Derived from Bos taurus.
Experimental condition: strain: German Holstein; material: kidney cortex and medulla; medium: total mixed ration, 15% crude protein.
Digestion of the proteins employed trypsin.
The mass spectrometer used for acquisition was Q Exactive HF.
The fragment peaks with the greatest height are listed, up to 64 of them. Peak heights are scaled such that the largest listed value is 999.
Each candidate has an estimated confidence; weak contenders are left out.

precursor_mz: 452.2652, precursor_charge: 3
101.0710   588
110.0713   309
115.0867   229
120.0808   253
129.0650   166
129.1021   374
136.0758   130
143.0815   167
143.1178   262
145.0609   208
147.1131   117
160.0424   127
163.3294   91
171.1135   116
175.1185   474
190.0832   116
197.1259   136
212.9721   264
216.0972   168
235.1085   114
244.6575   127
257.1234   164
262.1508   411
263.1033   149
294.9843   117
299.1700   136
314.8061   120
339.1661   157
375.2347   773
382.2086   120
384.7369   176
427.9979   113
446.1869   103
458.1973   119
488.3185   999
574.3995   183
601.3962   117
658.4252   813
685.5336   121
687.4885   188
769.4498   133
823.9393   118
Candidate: AAQGLGAQGLLLSR
Confidence: very high
Chemical formula: C58H103N19O18
Error: +0.7 ppm
Bonds covered: 6 of 13
Protein: 2-hydroxyacyl-CoA lyase 2 (ILVBL, A6QQT9)
Position in protein: 578-591
Species: Bos taurus
Neutral mass: 1353.774 Da
Stretches of unproven order: Q3-Q8, G9-L10
Ions assigned: y1 at 175.1185 | y2 at 262.1508 | y3 at 375.2347 | y4 at 488.3185 | y6 at 658.4252 | b2 at 143.0815 | y7-NH3 at 769.4498 | y7-H2O++ at 384.7369 | a2 at 115.0867 | GA internal at 129.0650 | GL-CO internal at 143.1178 | GL internal at 171.1135 | AQG internal at 257.1234 | QGL internal at 299.1700 | immonium Q at 101.0710